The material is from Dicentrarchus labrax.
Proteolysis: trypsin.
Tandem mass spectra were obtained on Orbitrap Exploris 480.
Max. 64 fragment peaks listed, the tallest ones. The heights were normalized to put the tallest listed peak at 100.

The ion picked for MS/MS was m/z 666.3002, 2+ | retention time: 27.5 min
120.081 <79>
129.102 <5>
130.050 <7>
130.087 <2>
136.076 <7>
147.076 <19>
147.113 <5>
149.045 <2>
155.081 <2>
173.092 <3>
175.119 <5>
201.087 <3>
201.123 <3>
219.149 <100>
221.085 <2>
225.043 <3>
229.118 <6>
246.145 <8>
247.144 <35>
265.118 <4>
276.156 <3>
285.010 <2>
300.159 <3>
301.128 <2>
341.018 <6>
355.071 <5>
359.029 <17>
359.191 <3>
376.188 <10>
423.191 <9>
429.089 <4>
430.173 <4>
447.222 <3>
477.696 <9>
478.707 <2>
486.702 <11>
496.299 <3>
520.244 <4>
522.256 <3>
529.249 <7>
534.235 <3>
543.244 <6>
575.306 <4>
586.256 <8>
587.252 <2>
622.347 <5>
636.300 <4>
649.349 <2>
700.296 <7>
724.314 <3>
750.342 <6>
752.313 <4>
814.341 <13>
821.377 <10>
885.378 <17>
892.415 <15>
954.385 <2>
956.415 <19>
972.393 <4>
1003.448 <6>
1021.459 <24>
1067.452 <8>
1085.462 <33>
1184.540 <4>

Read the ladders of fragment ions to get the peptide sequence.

Charge 2+ and m/z 666.3002 put the neutral mass of the precursor at 1330.586 Da.

We read the y series from the C-terminus, starting from water plus a proton (19.018):
y1 147.113: +128.095 = K
y2 276.156: +129.043 = E
y3 423.191: +147.035 = M(+15.99)
y4 586.256: +163.065 = Y
y5 700.296: +114.040 = N
y6 814.341: +114.045 = N
y7 885.378: +71.037 = A
y8 956.415: +71.037 = A
y9 1085.462: +129.047 = E
The gap from the last y ion to the whole peptide (MH+) is 246.13, which corresponds to possibly F + V

b ladder, starting at 1.007 for a proton, read from the N-terminus:
b2 247.144: +246.137 = possibly F + V
b3 376.188: +129.044 = E
b4 447.222: +71.034 = A

Combined: [246.137 Da]EAANNYM[Oxidation]EK. These steps give only the mass of each gap.

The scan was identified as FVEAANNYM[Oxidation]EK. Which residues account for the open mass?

246.137: FV, 246.137 by calculation
Its calculated mass is 1330.586 Da, and the precursor gives 1330.586.

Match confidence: near certain, 99%
Peak annotations:
- y_1, 147.113
- y_2, 276.156
- y_3, 423.191
- y_4, 586.256
- y_5, 700.296
- y_6, 814.341
- y_7, 885.378
- y_8, 956.415
- y_8 2+, 478.707
- y_9, 1085.462
- b_2, 247.144
- b_3, 376.188
- b_4, 447.222
- y_1-H2O, 129.102
- y_1-NH3, 130.087
- y_3-CH4SO, 359.191
- y_4-CH4SO, 522.256
- y_5-CH4SO, 636.300
- y_6-CH4SO, 750.342
- y_7-CH4SO, 821.377
- y_8-CH4SO, 892.415
- y_9-CH4SO, 1021.459
- y_9-H2O, 1067.452
- a_2, 219.149
- EA-CO internal, 173.092
- EA internal, 201.087
- VE-CO internal, 201.123
- VE internal, 229.118
- imm F, 120.081
- imm Y, 136.076